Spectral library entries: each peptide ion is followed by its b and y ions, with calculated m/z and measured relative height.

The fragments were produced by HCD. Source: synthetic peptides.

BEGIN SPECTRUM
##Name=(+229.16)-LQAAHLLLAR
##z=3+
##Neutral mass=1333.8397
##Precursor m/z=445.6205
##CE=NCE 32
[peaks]
pk 175.119 150 <y1>
pk 246.156 50 <y2>
pk 343.254 60 <b1>
pk 359.240 190 <y3>
pk 361.737 490 <y6++>
pk 375.727 569 <b5++>
pk 397.256 20 <y7++>
pk 432.269 140 <b6++>
pk 432.774 70 <y8++>
pk 471.313 220 <b2>
pk 472.324 749 <y4>
pk 488.811 70 <b7++>
pk 542.350 470 <b3>
pk 545.353 20 <b8++>
pk 585.408 799 <y5>
pk 613.387 999 <b4>
pk 722.467 200 <y6>
pk 750.446 80 <b5>
pk 793.504 40 <y7>
pk 864.541 30 <y8>
pk 992.600 10 <y9>
END SPECTRUM

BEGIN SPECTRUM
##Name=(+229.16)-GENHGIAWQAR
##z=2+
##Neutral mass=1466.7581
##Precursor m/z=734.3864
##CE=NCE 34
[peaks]
pk 175.119 999 <y1>
pk 246.156 240 <y2>
pk 362.682 659 <b5++>
pk 416.234 839 <b2>
pk 419.224 350 <b6++>
pk 454.743 809 <b7++>
pk 530.277 529 <b3>
pk 547.783 260 <b8++>
pk 560.294 280 <y4>
pk 611.812 440 <b9++>
pk 631.331 270 <y5>
pk 647.331 240 <b10++>
pk 667.336 450 <b4>
pk 724.358 390 <b5>
pk 801.437 679 <y7>
pk 837.442 669 <b6>
pk 908.479 599 <b7>
pk 938.495 490 <y8>
pk 1052.538 390 <y9>
pk 1094.558 170 <b8>
pk 1222.617 280 <b9>
pk 1293.654 480 <b10>
END SPECTRUM

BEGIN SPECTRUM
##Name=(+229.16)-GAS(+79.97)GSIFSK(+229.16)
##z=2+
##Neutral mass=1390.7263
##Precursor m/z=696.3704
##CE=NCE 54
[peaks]
pk 287.192 999 <b1>
pk 358.229 350 <b2>
pk 376.276 260 <y1>
pk 463.308 270 <y2>
pk 610.376 100 <y3>
END SPECTRUM

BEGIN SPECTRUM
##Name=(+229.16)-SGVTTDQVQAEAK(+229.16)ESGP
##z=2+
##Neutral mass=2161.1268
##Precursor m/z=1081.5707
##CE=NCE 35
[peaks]
pk 116.071 10 <y1>
pk 173.092 20 <y2>
pk 317.202 250 <b1>
pk 374.224 330 <b2>
pk 473.292 549 <b3>
pk 574.340 290 <b4>
pk 675.387 150 <b5>
pk 746.425 320 <y5>
pk 790.414 999 <b6>
pk 817.462 410 <y6>
pk 887.491 420 <b13++>
pk 918.473 490 <b7>
pk 946.504 190 <y7>
pk 952.012 450 <b14++>
pk 995.528 270 <b15++>
pk 1017.541 589 <y8>
pk 1024.039 240 <b16++>
pk 1145.600 500 <y9>
pk 1216.637 130 <b10>
pk 1244.668 100 <y10>
pk 1345.680 170 <b11>
pk 1372.727 210 <y11>
pk 1416.717 80 <b12>
pk 1487.754 90 <y12>
pk 1588.802 60 <y13>
pk 1689.849 60 <y14>
END SPECTRUM

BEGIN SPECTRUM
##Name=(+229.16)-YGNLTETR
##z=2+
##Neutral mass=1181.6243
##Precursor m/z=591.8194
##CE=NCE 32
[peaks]
pk 175.119 330 <y1>
pk 276.167 999 <y2>
pk 393.234 120 <b1>
pk 405.209 20 <y3>
pk 450.255 40 <b2>
pk 506.257 30 <y4>
pk 564.298 140 <b3>
pk 619.341 30 <y5>
pk 677.382 180 <b4>
pk 733.384 30 <y6>
pk 778.430 210 <b5>
pk 790.405 190 <y7>
pk 907.472 769 <b6>
pk 1008.520 140 <b7>
END SPECTRUM

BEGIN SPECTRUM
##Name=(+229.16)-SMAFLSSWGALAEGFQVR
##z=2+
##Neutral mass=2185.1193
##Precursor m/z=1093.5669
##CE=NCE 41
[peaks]
pk 175.119 440 <y1>
pk 274.187 80 <y2>
pk 317.202 839 <b1>
pk 402.246 100 <y3>
pk 448.243 839 <b2>
pk 519.280 999 <b3>
pk 549.314 40 <y4>
pk 606.336 400 <y5>
pk 666.348 719 <b4>
pk 735.378 60 <y6>
pk 779.432 310 <b5>
pk 806.416 70 <y7>
pk 866.464 210 <b6>
pk 919.500 50 <y8>
pk 935.469 160 <y17++>
pk 953.496 120 <b7>
pk 990.537 50 <y9>
pk 1047.558 130 <y10>
pk 1139.576 20 <b8>
pk 1196.597 70 <b9>
pk 1233.637 60 <y11>
pk 1267.634 60 <b10>
pk 1320.670 70 <y12>
pk 1407.702 100 <y13>
pk 1520.786 50 <y14>
pk 1667.854 20 <y15>
pk 1738.891 20 <y16>
pk 1869.932 20 <y17>
END SPECTRUM

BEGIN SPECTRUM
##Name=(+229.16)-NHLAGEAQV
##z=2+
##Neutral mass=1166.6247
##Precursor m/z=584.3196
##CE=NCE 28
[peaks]
pk 118.086 10 <y1>
pk 246.145 180 <y2>
pk 317.182 80 <y3>
pk 333.200 170 <b4++>
pk 344.213 30 <b1>
pk 361.711 130 <b5++>
pk 426.232 889 <b6++>
pk 461.751 999 <b7++>
pk 481.272 200 <b2>
pk 503.246 30 <y5>
pk 525.780 949 <b8++>
pk 574.283 30 <y6>
pk 594.356 230 <b3>
pk 665.393 200 <b4>
pk 722.415 50 <b5>
pk 851.457 200 <b6>
pk 922.494 260 <b7>
pk 1050.553 10 <b8>
END SPECTRUM

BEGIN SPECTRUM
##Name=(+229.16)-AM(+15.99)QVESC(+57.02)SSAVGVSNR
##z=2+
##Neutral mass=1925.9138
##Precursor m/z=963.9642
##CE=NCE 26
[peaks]
pk 175.119 480 <y1>
pk 301.207 709 <b1>
pk 376.194 509 <y3>
pk 448.243 260 <b2>
pk 532.284 999 <y5>
pk 576.301 250 <b3>
pk 631.352 240 <y6>
pk 675.370 370 <b4>
pk 702.389 200 <y7>
pk 804.412 829 <b5>
pk 1036.484 240 <y10>
pk 1123.516 909 <y11>
pk 1225.539 260 <b9>
pk 1252.559 939 <y12>
pk 1296.576 300 <b10>
pk 1351.627 340 <y13>
pk 1395.645 609 <b11>
pk 1479.686 240 <y14>
pk 1551.734 260 <b13>
pk 1626.721 210 <y15>
END SPECTRUM

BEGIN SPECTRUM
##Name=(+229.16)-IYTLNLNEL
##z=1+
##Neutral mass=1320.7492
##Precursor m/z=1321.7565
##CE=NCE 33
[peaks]
pk 343.254 619 <b1>
pk 375.187 10 <y3>
pk 506.318 609 <b2>
pk 607.365 909 <b3>
pk 720.449 589 <b4>
pk 834.492 999 <b5>
pk 947.576 390 <b6>
pk 979.509 10 <y8>
pk 1061.619 240 <b7>
pk 1190.662 210 <b8>
END SPECTRUM

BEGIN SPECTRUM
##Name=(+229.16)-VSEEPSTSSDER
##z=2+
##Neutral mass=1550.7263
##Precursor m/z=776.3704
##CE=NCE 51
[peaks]
pk 175.119 799 <y1>
pk 304.162 999 <y2>
pk 329.239 320 <b1>
pk 416.271 260 <b2>
pk 419.188 20 <y3>
pk 506.221 20 <y4>
pk 545.313 360 <b3>
pk 593.253 30 <y5>
pk 674.356 310 <b4>
pk 771.409 30 <b5>
pk 781.332 10 <y7>
pk 858.441 20 <b6>
pk 878.385 60 <y8>
END SPECTRUM

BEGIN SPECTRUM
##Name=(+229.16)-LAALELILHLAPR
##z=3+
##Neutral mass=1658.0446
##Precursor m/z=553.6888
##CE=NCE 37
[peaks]
pk 175.119 80 <y1>
pk 272.172 120 <y2>
pk 297.180 440 <y5++>
pk 343.209 240 <y3>
pk 343.254 70 <b1>
pk 353.722 110 <y6++>
pk 414.291 100 <b2>
pk 456.293 509 <y4>
pk 485.328 310 <b3>
pk 593.352 719 <y5>
pk 598.413 340 <b4>
pk 602.387 40 <b9++>
pk 706.436 549 <y6>
pk 727.455 999 <b5>
pk 819.520 180 <y7>
pk 840.539 769 <b6>
pk 932.604 50 <y8>
pk 953.623 200 <b7>
pk 1061.647 50 <y9>
pk 1066.707 120 <b8>
pk 1174.731 30 <y10>
END SPECTRUM

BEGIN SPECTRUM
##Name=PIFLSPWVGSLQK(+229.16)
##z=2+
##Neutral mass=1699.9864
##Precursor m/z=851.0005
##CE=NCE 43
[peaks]
pk 211.144 999 <b2>
pk 358.213 450 <b3>
pk 376.276 490 <y1>
pk 471.297 30 <b4>
pk 504.334 310 <y2>
pk 558.329 30 <b5>
pk 617.418 140 <y3>
pk 704.450 150 <y4>
pk 761.472 519 <y5>
pk 860.540 210 <y6>
pk 1046.620 50 <y7>
pk 1143.672 120 <y8>
pk 1230.704 20 <y9>
END SPECTRUM

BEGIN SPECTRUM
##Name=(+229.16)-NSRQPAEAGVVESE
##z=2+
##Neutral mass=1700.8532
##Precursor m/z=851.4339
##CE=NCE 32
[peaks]
pk 148.060 100 <y1>
pk 235.092 210 <y2>
pk 344.213 60 <b1>
pk 364.135 60 <y3>
pk 463.203 50 <y4>
pk 506.772 190 <b7++>
pk 542.291 90 <b8++>
pk 570.802 400 <b9++>
pk 587.346 70 <b3>
pk 620.336 839 <b10++>
pk 669.870 779 <b11++>
pk 690.330 20 <y7>
pk 715.405 80 <b4>
pk 734.391 999 <b12++>
pk 777.907 340 <b13++>
pk 883.495 30 <b6>
pk 987.463 30 <y10>
pk 1012.537 110 <b7>
pk 1083.574 40 <b8>
pk 1140.596 70 <b9>
pk 1239.664 170 <b10>
pk 1338.733 70 <b11>
pk 1358.655 20 <y13>
pk 1467.775 40 <b12>
END SPECTRUM

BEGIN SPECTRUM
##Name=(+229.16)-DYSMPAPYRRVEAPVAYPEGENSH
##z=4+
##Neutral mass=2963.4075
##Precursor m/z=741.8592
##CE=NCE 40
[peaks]
pk 156.077 999 <y1>
pk 243.109 220 <y2>
pk 345.197 160 <b1>
pk 357.152 70 <y3>
pk 385.159 80 <y7++>
pk 486.194 20 <y4>
pk 489.585 30 <b10+++>
pk 508.260 80 <b2>
pk 522.608 30 <b11+++>
pk 543.216 90 <y5>
pk 565.622 190 <b12+++>
pk 589.301 40 <b13+++>
pk 595.292 270 <b3>
pk 621.652 140 <b14+++>
pk 654.675 170 <b15+++>
pk 655.824 20 <b9++>
pk 672.258 30 <y6>
pk 678.354 220 <b16+++>
pk 726.333 290 <b4>
pk 732.708 140 <b17+++>
pk 733.874 30 <b10++>
pk 765.059 30 <b18+++>
pk 769.311 120 <y7>
pk 808.074 80 <b19+++>
pk 827.081 60 <b20+++>
pk 847.930 80 <b12++>
pk 870.095 30 <b21+++>
pk 883.448 20 <b13++>
pk 894.423 70 <b6>
pk 908.109 20 <b22+++>
pk 931.975 20 <b14++>
pk 981.509 60 <b15++>
pk 1017.027 60 <b16++>
END SPECTRUM